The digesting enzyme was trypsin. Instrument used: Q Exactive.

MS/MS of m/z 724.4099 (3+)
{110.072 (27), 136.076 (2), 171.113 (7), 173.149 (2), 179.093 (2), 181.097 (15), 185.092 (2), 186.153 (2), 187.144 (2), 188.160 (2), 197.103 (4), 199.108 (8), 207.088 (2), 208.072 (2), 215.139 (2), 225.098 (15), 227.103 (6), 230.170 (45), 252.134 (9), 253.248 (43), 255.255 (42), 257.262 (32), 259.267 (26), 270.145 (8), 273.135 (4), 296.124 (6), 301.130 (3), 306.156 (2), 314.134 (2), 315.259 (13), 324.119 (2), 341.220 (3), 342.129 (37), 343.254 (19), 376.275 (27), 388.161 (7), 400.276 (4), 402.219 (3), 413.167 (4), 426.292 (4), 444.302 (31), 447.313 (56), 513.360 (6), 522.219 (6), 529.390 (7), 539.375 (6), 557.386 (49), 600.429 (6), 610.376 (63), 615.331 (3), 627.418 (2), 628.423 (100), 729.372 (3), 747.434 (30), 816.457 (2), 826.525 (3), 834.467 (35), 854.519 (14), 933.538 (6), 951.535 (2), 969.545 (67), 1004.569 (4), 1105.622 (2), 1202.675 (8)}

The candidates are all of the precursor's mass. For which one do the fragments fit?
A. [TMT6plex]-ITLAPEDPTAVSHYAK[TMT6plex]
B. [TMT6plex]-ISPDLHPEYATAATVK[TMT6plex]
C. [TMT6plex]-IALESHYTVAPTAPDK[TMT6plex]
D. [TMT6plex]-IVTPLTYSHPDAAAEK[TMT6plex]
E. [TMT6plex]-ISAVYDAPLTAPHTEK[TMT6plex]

Option A, [TMT6plex]-ITLAPEDPTAVSHYAK[TMT6plex].

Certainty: 99%
Peak assignments:
mz,ion
110.072,Imm-H
136.076,Imm-Y
171.113,int(AV)
181.097,int(PT-H2O)
187.144,int(TL-CO)
197.103,int(SH-CO)
199.108,int(PT)
207.088,int(SH-H2O)
215.139,int(TL)
225.098,int(SH)
227.103,int(PE)
230.170,tag ion
252.134,int(PTA-H2O)
270.145,int(PTA)
273.135,int(HY-CO)
296.124,int(DPT-H2O)
301.130,int(HY)
314.134,int(DPT)
315.259,a1
324.119,int(PED-H2O)
342.129,int(PED)
343.254,b1
376.275,y1
388.161,int(SHY)
413.167,int(APED)
426.292,b2-H2O
444.302,b2
447.313,y2
529.390,a3
539.375,b3-H2O
557.386,b3
600.429,a4
610.376,y3
628.423,b4
747.434,y4
816.457,y5-H2O
826.525,a6
834.467,y5
854.519,b6
933.538,y6
951.535,b7-H2O
969.545,b7
1004.569,y7
1105.622,y8
1202.675,y9